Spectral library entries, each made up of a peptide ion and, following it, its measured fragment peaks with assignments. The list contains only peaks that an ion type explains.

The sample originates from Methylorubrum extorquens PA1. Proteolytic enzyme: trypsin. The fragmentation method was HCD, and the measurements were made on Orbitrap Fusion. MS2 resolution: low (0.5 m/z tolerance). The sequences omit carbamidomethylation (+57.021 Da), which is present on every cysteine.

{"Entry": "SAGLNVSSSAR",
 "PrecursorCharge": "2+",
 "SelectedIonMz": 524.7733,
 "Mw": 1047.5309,
 "mz": [131.13, 159.17, 175.19, 216.10, 301.17, 329.18, 507.23, 508.08, 515.67, 542.25, 606.37, 607.33, 720.44, 833.45, 890.53],
 "I": [32, 15, 18, 52, 24, 14, 100, 19, 32, 15, 55, 14, 93, 13, 22],
 "ann": ["a2", "b2", "y1", "b3", "a4", "b4", "y5", "y5 isotope", "p-H2O++", "b6", "y6", "y6 isotope", "y7", "y8", "y9"]}
ID confidence: 99%

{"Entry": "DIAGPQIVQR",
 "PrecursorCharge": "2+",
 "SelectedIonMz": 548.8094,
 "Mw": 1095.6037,
 "mz": [175.10, 201.08, 229.09, 300.10, 303.23, 357.19, 370.73, 399.14, 402.21, 434.93, 515.36, 643.48, 740.57, 797.42, 798.43, 868.54, 869.58],
 "I": [11, 100, 33, 10, 8, 5, 64, 13, 27, 18, 15, 14, 19, 33, 11, 33, 11],
 "ann": ["y1", "a2", "b2", "b3", "y2", "b4", "y6++", "y7++", "y3", "y8++", "y4", "y5", "y6", "y7", "y7 isotope", "y8", "y8 isotope"]}
ID confidence: 99%

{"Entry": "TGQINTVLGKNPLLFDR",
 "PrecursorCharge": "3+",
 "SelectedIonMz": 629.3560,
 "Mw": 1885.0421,
 "mz": [120.15, 159.04, 287.01, 381.01, 437.21, 550.36, 586.99, 636.59, 744.18, 760.46, 761.53, 800.72, 864.70, 874.57, 1172.82],
 "I": [32, 42, 60, 30, 69, 67, 40, 58, 100, 87, 39, 47, 40, 34, 32],
 "ann": ["immonium F", "b2", "b3", "y6++", "y3", "y4", "y10++", "y11++", "y13++", "y6", "y6 isotope", "y14++", "y15++", "y7", "y10"]}
ID confidence: 99%

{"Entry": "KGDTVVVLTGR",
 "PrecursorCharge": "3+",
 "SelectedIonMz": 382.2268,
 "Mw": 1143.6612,
 "mz": [157.01, 175.05, 232.21, 301.05, 316.17, 333.12, 402.19, 428.31, 429.33, 446.22, 447.27, 457.31, 483.26, 501.30, 502.30, 545.41, 546.33, 600.33, 601.40, 644.51, 699.45],
 "I": [13, 36, 24, 25, 15, 61, 14, 10, 12, 100, 22, 10, 34, 38, 13, 52, 16, 34, 10, 10, 10],
 "ann": ["y1-H2O", "y1", "y2", "b3 or b6++", "y3-NH3", "y3", "b4", "y4-H2O", "y4-NH3", "y4", "y4 isotope", "b9++", "b5-H2O", "b5", "b5 isotope", "y5", "y5 isotope", "b6", "b6 isotope", "y6", "b7"]}
ID confidence: 99%

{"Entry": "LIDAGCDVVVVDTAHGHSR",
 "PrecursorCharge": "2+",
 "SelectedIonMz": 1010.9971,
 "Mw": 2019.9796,
 "mz": [262.08, 342.05, 456.31, 593.25, 765.39, 766.26, 840.70, 880.52, 881.49, 898.16, 943.55, 979.43, 1002.07, 1078.66, 1177.68, 1178.70, 1256.83, 1276.71, 1391.84],
 "I": [31, 21, 38, 20, 82, 28, 44, 92, 21, 43, 32, 69, 90, 99, 100, 26, 17, 57, 21],
 "ann": ["y2", "b3", "y4", "y5", "y7", "y7 isotope", "y16++", "y8", "y8 isotope", "y17++", "b9", "y9", "p-H2O++", "y10", "y11", "y11 isotope", "b12", "y12", "y13"]}
ID confidence: 99%

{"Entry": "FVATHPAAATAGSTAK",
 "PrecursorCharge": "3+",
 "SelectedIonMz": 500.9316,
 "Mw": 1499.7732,
 "mz": [110.21, 120.20, 129.24, 147.05, 219.15, 247.10, 463.28, 473.31, 532.93, 534.22, 541.80, 628.05, 635.43, 677.38, 678.12, 777.51, 848.59, 927.51, 945.55, 946.56],
 "I": [12, 100, 11, 8, 89, 18, 12, 12, 28, 11, 20, 53, 11, 19, 5, 12, 9, 6, 86, 35],
 "ann": ["immonium H", "immonium F", "y1-H2O", "y1", "a2", "b2", "y5", "y11++", "y12-H2O++", "y6", "y12++", "y14++", "y7", "y15++", "b15++", "y9", "y10", "y11-H2O", "y11", "y11 isotope"]}
ID confidence: 99%